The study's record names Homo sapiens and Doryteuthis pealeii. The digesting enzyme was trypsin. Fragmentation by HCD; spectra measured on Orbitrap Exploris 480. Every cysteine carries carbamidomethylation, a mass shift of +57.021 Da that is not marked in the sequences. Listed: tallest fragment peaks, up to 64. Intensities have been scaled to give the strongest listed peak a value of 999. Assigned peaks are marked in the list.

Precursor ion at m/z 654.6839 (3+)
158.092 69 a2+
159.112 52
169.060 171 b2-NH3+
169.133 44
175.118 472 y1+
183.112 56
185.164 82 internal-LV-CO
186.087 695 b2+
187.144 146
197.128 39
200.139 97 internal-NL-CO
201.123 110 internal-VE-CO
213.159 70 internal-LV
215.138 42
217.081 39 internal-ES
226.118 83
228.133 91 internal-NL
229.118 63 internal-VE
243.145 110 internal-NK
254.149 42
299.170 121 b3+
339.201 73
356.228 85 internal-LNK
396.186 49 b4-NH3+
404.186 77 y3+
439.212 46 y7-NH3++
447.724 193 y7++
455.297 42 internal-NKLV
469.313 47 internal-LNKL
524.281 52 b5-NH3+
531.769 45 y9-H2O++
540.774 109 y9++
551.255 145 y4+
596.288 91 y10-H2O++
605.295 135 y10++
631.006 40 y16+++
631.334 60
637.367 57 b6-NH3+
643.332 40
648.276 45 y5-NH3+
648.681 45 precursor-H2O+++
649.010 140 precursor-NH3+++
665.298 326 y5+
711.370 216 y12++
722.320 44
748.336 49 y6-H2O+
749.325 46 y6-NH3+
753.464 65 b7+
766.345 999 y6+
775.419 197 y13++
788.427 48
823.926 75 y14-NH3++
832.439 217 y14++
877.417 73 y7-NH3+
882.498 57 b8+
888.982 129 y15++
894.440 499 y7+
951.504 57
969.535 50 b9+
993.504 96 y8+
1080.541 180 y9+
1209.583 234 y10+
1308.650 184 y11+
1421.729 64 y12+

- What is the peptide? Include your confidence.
  - ANLNKLVESVKTNFNDR (99%)